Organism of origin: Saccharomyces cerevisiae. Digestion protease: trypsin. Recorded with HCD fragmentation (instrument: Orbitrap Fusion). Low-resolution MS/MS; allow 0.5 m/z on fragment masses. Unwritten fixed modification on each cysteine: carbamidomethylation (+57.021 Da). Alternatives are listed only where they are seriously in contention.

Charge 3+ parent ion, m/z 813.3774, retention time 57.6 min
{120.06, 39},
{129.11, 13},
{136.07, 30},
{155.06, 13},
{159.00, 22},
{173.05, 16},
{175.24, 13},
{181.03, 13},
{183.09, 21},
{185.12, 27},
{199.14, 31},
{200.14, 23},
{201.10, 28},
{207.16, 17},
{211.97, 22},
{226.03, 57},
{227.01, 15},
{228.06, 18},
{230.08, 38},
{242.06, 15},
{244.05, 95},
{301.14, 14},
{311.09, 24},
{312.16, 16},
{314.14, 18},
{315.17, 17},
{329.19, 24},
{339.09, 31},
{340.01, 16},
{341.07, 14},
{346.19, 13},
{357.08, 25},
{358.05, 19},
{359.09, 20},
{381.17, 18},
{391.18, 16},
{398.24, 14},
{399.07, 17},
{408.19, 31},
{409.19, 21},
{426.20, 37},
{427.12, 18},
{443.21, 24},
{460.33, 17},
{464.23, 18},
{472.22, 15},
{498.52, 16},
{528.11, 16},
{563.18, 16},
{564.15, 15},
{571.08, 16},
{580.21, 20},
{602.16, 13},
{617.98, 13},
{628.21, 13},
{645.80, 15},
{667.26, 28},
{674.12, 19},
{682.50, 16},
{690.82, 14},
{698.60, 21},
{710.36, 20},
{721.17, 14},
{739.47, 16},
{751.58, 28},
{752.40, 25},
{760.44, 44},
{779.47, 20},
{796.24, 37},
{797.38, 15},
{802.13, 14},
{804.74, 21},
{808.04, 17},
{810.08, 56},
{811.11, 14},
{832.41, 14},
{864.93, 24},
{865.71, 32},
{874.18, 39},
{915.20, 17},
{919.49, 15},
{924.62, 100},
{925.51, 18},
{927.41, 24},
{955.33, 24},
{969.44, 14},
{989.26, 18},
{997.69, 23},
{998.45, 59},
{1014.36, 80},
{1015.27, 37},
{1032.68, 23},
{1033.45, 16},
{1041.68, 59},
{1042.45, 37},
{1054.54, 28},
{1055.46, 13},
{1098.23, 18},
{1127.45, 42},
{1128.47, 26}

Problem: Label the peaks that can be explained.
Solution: 185.12 y1 +R(+10.01), 314.14 y2 +E, 443.21 y3 +E, 580.21 y4 +H, 667.26 y5 +S, 796.24 y6 +E, 927.41 y7 +M, 1014.36 y8 +S, 1127.45 y9 +L, 645.80 y10²⁺ +Y, 760.44 y12²⁺ +QT, 810.08 y13²⁺ +V, 874.18 y14²⁺ +Q, 924.62 y15²⁺ +T, 1041.68 y17²⁺ +SF, 1098.23 y18²⁺ +L, 244.05 b2 +EN, 357.08 b3 +L, 919.49 b8, 226.03 b2-H2O, 339.09 b3-H2O, 998.45 b17²⁺ or y16²⁺, 120.06 imm(F), 136.07 imm(Y), 797.38 y6 M+1, 1015.27 y8 M+1, 1128.47 y9 M+1

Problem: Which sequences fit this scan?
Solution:
1) ENLSFTQVQTYLSMESHEER(+10.01) | confident

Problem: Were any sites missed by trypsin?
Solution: No missed cleavages.

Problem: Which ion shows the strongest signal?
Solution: The identity of the m/z 924.62 peak is y15²⁺: the last 15 residues (TQVQTYLSMESHEER), charge 2+.

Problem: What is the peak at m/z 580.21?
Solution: At m/z 580.21: y4, corresponding to the last 4 residues (HEER), charge 1+.

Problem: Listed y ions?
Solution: y1, y2, y3, y4, y5, y6, y7, y8, y9, y10, y12, y13, y14, y15, y17 and y18.